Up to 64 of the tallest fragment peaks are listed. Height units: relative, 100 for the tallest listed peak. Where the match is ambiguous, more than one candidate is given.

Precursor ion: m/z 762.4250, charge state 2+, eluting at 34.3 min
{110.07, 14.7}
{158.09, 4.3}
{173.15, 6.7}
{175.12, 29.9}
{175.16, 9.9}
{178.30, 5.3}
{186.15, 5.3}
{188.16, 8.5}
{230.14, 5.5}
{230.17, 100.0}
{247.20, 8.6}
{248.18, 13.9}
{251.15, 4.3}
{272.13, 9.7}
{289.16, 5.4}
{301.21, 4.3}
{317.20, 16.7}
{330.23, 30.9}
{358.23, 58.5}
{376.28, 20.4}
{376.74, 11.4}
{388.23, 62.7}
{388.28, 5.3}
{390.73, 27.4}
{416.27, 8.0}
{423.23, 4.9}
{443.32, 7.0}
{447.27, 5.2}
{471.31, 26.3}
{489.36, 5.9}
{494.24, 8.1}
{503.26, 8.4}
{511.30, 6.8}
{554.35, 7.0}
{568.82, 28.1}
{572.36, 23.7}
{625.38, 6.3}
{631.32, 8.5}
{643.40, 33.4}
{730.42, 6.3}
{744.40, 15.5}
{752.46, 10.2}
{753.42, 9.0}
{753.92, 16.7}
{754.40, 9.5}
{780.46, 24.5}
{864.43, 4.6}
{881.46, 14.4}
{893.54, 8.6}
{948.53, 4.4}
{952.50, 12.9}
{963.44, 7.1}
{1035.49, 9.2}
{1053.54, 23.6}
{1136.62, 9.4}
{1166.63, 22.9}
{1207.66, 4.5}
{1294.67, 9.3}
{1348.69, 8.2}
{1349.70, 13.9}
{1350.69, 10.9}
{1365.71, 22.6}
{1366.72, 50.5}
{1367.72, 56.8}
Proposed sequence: [+229.1629]-QLTAHLQDVNR
P(correct): 99%
Mods: a TMT 6/10/11-plex tag on the N-terminus
Share of listed intensity explained: 67%
Bonds covered: 10 of 10
Order taken from the database: none
Interpreted peaks:
110.07  Imm-H
158.09  y1-NH3
175.12  y1
230.17  whole tag
251.15  internal-HL
272.13  y2-NH3
289.16  y2
330.23  a1
358.23  b1
388.23  y3
390.73  b5++
423.23  internal-LTAH
443.32  a2
447.27  b6++
471.31  b2
494.24  internal-HLQD
503.26  y4
511.30  b7++
554.35  b3-H2O
568.82  b8++
572.36  b3
625.38  b4-H2O
631.32  y5
643.40  b4
744.40  y6
752.46  a5
753.42  prec-H2O++
753.92  prec-NH3++
780.46  b5
864.43  y7-NH3
881.46  y7
893.54  b6
952.50  y8
1053.54  y9
1136.62  b8
1166.63  y10

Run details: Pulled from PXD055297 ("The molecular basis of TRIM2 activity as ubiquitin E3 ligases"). The study's record names Homo sapiens and Mus musculus. Digestion of the proteins employed trypsin. The technique used to fragment the peptides was HCD.